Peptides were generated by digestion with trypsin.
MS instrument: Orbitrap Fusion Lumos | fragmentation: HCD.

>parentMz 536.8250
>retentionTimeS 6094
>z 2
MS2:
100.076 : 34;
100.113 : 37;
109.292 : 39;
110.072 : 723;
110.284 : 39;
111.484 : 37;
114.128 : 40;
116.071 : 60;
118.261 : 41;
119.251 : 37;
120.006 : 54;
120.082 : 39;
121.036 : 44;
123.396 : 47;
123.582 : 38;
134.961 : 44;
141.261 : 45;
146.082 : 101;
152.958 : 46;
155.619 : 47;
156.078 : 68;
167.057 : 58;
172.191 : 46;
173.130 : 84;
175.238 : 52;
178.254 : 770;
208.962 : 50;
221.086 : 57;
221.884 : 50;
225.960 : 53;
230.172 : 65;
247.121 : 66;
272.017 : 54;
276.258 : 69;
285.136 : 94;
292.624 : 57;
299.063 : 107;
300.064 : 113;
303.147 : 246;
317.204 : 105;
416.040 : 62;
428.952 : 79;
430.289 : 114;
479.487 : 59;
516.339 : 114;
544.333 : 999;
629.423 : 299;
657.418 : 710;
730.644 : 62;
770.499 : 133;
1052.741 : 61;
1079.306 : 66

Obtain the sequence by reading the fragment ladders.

Since the precursor at m/z 536.8250 has charge 2+, its neutral mass is 1071.635 Da.

Start at 1.007 (a proton) and follow the b series from the N-terminus:
b1 317.204: +316.197 = S with the terminal +229.16
b2 430.289: +113.085 = L/I
b3 544.333: +114.044 = N
b4 657.418: +113.085 = L/I
b5 770.499: +113.081 = L/I
Beyond the last b ion, up to the whole peptide (MH+, less water): 284.13 = a gap that fits F + H (order open)

These singly charged ions give only part of the sequence: (tmt)-SLNLL{284.13}. L stands for leucine or isoleucine, which have the same mass.

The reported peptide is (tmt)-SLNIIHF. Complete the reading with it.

HF weighs 284.127, for the gap of 284.13.
Total: 1071.628 Da calculated, 1071.635 Da from the precursor.

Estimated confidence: 90%
Ion assignments: 110.072 Imm-H, 120.082 Imm-F, 230.172 cleaved tag, 285.136 y2-H2O, 303.147 y2, 317.204 b1, 430.289 b2, 516.339 a3, 544.333 b3, 629.423 a4, 657.418 b4, 770.499 b5